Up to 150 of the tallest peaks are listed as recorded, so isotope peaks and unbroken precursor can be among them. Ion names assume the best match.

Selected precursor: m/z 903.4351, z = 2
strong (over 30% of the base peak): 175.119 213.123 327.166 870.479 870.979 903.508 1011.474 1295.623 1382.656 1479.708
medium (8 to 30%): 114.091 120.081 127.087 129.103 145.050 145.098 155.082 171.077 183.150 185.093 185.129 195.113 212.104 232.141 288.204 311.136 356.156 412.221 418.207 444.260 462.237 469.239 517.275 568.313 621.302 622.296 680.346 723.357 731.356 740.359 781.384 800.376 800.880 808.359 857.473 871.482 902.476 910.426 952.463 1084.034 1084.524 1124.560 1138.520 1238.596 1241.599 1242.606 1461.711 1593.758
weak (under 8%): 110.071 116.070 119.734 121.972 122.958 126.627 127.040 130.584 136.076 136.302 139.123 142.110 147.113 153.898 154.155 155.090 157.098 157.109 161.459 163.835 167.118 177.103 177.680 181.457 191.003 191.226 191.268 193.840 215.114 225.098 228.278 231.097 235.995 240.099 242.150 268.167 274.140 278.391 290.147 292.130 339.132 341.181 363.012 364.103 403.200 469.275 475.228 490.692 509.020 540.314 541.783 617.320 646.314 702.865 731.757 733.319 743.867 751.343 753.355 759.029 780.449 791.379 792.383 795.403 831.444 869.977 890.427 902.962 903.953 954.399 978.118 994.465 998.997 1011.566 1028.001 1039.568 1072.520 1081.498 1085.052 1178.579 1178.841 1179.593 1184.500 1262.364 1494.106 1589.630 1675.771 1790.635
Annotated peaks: [(114.091, "a1"), (136.076, "immonium Y"), (157.098, "internal PS-CO"), (157.109, "y1-H2O"), (175.119, "y1"), (185.093, "internal PS"), (185.129, "a2"), (195.113, "b2-H2O"), (212.104, "internal NP"), (213.123, "b2"), (231.097, "internal TE"), (290.147, "y2"), (327.166, "b3"), (356.156, "internal NPSG"), (418.207, "y3"), (469.239, "internal PSGNL"), (517.275, "y4"), (731.356, "y13-H2O++"), (740.359, "y13++"), (781.384, "y6"), (795.403, "b8"), (910.426, "y7"), (1011.474, "y8"), (1124.560, "y9"), (1238.596, "y10"), (1295.623, "y11"), (1382.656, "y12"), (1461.711, "y13-H2O"), (1479.708, "y13"), (1593.758, "y14")]
First choice: (+42.01)-VANPSGNLTETYVQDR, 0.99
Formula: C76H120N22O29; Backbone bonds with an ion: 13 of 15; Taxon: Homo sapiens

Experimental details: Source organism: Homo sapiens. Experimental condition: clinical group: histologically normal; time: adult; material: prostate; extract: SDS-PAGE gel protein fractionation; method: gel fractionation, LTQ Orbitrap Elite; fraction: 06. Digest: trypsin. Peptides were fragmented with HCD.